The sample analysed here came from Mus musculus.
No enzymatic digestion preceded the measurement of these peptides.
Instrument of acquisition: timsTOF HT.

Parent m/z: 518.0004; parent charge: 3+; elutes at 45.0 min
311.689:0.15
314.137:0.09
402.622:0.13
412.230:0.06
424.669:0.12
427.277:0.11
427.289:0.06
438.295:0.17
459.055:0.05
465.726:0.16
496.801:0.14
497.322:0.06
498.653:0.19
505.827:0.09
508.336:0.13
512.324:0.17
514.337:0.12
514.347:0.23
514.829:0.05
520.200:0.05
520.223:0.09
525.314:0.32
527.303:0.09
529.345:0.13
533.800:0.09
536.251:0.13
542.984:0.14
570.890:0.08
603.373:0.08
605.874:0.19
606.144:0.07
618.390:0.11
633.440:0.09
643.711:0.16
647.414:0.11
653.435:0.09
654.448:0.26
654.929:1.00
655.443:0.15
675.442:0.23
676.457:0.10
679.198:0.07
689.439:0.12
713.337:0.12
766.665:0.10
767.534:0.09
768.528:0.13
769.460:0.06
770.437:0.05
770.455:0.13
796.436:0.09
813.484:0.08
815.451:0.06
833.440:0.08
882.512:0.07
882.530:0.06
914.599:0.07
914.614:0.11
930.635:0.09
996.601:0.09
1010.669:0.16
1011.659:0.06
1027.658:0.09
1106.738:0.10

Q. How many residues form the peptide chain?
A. It has 13 residues.

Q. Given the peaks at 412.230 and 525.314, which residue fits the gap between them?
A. Difference 113.084, in line with leucine or isoleucine (L/I) (residue mass 113.084).

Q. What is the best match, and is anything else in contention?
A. SRPALPFILRLLR, high, 99%

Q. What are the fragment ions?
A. 311.689 b(6)++, 412.230 b(4), 497.322 a(5), 505.827 y(8)-NH3++, 512.324 precursor-NH3+++, 514.347 y(8)++, 525.314 b(5), 570.890 y(9)++, 653.435 y(5)-NH3, 654.929 y(11)++, 689.439 b(12)++, 882.512 b(8), 930.635 y(7), 1010.669 y(8)-NH3, 1027.658 y(8)

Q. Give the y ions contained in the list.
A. y7, y8, y9 and y11.

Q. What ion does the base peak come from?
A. The signal at m/z 654.929 is annotated y(11)++: the last 11 residues (PALPFILRLLR), charge 2+.

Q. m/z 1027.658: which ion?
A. You are looking at y(8) at m/z 1027.658, which corresponds to the last 8 residues (PFILRLLR), charge 1+.